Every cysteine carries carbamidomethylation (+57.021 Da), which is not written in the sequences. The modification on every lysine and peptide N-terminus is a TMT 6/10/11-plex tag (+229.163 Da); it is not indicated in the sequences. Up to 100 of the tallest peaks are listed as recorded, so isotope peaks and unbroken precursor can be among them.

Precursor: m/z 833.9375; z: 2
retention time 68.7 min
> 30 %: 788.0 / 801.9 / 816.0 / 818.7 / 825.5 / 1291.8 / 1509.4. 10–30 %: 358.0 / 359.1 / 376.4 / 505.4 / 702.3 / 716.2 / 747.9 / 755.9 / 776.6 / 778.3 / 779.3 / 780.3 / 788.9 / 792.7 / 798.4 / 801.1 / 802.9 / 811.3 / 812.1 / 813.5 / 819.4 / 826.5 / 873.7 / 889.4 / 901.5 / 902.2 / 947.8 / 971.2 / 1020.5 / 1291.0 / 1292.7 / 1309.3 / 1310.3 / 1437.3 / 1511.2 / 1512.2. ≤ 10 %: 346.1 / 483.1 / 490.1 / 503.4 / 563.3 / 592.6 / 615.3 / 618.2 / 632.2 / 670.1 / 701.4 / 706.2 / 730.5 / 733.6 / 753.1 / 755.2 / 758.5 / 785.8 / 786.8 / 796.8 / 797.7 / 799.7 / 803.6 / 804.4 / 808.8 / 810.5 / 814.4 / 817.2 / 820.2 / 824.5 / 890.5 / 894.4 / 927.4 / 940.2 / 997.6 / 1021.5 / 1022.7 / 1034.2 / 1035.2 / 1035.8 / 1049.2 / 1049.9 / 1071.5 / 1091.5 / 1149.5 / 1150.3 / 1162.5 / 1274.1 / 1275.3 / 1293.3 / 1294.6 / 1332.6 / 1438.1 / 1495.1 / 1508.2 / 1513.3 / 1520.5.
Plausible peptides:
1) QCNGSLCLEK: 99%
Elemental formula: C63[13C]8H121N17[15N]2O22S2
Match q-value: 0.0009
Precursor neutral mass: 1665.860 Da
Residues the ladder does not order: Q1-N3, G4-S5
Fragment ions: 376.4 -> y1, 505.4 -> y2, 618.2 -> y3, 778.3 -> y4, 632.2 -> b3, 776.6 -> b5, 889.4 -> b6, 1162.5 -> b8, 1291.8 -> b9, 615.3 -> b3-17, 758.5 -> b5-18, 779.3 -> y4+i, 890.5 -> b6+i, 1292.7 -> b9+i

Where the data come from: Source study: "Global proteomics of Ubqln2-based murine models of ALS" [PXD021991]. Species in the dataset: Homo sapiens and Mus musculus. Experimental condition: material: hippocampus; tmt channels: Ubqln2 knockout and wild type littermates mixed; method: TMT10-plex SPS-MS3, Orbitrap Fusion; fraction: 6. Proteolytic enzyme: trypsin. Fragmentation = CID. Fragments were measured at unit resolution, so match them within 0.5 m/z.